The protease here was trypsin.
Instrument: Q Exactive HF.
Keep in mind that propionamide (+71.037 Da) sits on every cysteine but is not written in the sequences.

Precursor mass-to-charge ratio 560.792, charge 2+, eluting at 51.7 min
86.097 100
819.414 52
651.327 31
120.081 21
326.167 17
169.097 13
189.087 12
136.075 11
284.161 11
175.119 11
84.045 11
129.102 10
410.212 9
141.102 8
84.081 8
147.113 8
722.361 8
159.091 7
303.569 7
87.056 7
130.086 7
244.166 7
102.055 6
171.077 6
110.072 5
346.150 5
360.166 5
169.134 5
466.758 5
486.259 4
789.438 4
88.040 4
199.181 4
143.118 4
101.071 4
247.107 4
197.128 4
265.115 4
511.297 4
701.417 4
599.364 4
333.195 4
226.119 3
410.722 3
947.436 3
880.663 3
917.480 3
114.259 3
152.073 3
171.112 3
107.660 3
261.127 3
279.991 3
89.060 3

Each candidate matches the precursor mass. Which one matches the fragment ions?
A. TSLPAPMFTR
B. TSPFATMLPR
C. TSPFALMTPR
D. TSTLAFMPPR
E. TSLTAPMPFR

Answer: A

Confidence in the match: 0.98
What each peak is: Imm-L/I (86.097), Imm-F (120.081), PA-CO internal (141.102), PA internal (169.097), b2-H2O (171.077), y1 (175.119), b2 (189.087), b3-H2O (284.161), y5^2 (326.167), y7^2 (410.212), y8^2 (466.758), y5 (651.327), y6 (722.361), y7 (819.414)